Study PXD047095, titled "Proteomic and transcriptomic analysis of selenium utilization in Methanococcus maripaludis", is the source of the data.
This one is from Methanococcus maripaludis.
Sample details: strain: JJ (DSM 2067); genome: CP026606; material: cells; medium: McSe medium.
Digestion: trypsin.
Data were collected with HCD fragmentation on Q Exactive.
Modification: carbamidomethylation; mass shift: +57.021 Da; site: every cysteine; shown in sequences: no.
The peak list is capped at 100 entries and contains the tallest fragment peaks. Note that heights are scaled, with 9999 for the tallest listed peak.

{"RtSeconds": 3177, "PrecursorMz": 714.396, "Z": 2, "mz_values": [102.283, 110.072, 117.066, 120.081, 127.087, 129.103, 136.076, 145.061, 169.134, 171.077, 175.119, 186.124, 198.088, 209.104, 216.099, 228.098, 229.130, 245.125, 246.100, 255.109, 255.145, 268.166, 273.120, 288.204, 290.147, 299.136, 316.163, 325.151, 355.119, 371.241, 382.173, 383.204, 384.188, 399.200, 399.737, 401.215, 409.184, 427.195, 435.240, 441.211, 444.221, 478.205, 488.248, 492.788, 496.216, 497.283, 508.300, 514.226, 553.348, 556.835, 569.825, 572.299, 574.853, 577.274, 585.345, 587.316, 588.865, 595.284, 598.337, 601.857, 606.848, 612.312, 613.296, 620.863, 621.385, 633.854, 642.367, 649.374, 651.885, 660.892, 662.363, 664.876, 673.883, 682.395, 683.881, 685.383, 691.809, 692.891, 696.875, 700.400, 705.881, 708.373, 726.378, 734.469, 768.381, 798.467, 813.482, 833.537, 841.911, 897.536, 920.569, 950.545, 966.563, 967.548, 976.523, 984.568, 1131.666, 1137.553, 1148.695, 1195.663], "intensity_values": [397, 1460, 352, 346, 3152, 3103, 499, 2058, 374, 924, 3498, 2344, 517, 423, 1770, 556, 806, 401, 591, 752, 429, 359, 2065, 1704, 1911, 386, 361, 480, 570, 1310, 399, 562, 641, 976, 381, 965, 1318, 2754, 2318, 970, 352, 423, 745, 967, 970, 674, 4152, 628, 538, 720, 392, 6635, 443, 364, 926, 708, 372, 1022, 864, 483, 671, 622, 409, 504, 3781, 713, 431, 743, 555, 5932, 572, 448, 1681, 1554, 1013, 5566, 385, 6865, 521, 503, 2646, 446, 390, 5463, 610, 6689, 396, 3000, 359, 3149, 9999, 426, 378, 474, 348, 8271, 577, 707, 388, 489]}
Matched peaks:
| m/z | ion |
|---|---|
| 110.072 | imm H |
| 117.066 | a(2) |
| 145.061 | b(2) |
| 175.119 | y(1) |
| 198.088 | b(3)-H2O |
| 216.099 | b(3) |
| 229.130 | int GK[Carbamyl] |
| 245.125 | a(4) |
| 255.109 | b(4)-H2O |
| 273.120 | b(4) |
| 288.204 | y(2) |
| 316.163 | int GK[Carbamyl]S |
| 371.241 | y(3)-CH4SO |
| 399.737 | y(6)^2+ |
| 427.195 | b(5)-NH3 |
| 435.240 | y(3) |
| 444.221 | b(5) |
| 492.788 | y(8)^2+ |
| 497.283 | b(10)^2+ |
| 508.300 | y(4)-CH4SO |
| 514.226 | b(6)-NH3 |
| 569.825 | y(9)-NH3^2+ |
| 572.299 | y(4) |
| 574.853 | y(10)-CH4SO^2+ |
| 598.337 | y(10)-NH3^2+ |
| 606.848 | y(10)^2+ |
| 612.312 | b(7)-H2O |
| 613.296 | b(7)-NH3 |
| 621.385 | y(5)-CH4SO |
| 633.854 | y(11)-NH3^2+ |
| 642.367 | y(11)^2+ |
| 662.363 | y(12)-NH3^2+ |
| 682.395 | prec-CH4SO^2+ |
| 685.383 | y(5) |
| 705.881 | prec-NH3^2+ |
| 726.378 | b(8)-NH3 |
| 734.469 | y(6)-CH4SO |
| 798.467 | y(6) |
| 833.537 | y(7)-CH4SO |
| 897.536 | y(7) |
| 920.569 | y(8)-CH4SO |
| 966.563 | y(8)-H2O |
| 967.548 | y(8)-NH3 |
| 976.523 | b(10)-NH3 |
| 984.568 | y(8) |
| 1148.695 | y(10)-CH4SO |
| 1195.663 | y(10)-NH3 |
Best hit: SGAGK[Carbamyl]SVLLHM[Oxidation]LR, probability 90%
Mods: carbamylation on K5 and oxidation on M11
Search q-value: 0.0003
Observed mass: 1426.777 Da
Order not fixed by the main ion series: S1-G2